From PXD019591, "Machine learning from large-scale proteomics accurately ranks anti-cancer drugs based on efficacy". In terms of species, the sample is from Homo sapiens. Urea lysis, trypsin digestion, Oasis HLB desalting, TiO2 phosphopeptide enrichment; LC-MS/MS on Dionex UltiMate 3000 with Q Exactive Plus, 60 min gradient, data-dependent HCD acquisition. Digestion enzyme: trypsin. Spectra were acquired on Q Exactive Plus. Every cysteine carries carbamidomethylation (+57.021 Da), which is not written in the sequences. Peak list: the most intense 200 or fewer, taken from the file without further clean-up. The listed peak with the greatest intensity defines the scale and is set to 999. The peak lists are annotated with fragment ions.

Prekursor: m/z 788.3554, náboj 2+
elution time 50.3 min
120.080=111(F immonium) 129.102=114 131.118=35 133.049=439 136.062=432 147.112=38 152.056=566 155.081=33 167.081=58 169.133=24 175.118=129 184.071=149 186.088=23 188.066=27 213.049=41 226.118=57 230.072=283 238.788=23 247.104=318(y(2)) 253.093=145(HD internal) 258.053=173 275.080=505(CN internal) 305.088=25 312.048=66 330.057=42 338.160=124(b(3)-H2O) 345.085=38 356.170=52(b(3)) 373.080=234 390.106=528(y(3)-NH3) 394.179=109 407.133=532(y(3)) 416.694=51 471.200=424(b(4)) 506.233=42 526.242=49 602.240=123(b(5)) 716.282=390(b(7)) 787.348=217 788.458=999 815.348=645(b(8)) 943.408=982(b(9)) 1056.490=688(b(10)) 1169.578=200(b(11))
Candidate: AFHDMGGVQLICNN [secure, 99%]
Molecular formula: C66H102N20O21S2
Monoisotopic mass: 1574.6970 Da
Error: -0.5 ppm
Intensity explained: 56%
Bond coverage: 9 of 13
Species: Homo sapiens
Precursor neutral mass: 1574.696 Da
Cleavage: one end was not made by the enzyme
Residues whose order the peaks leave open: A1-H3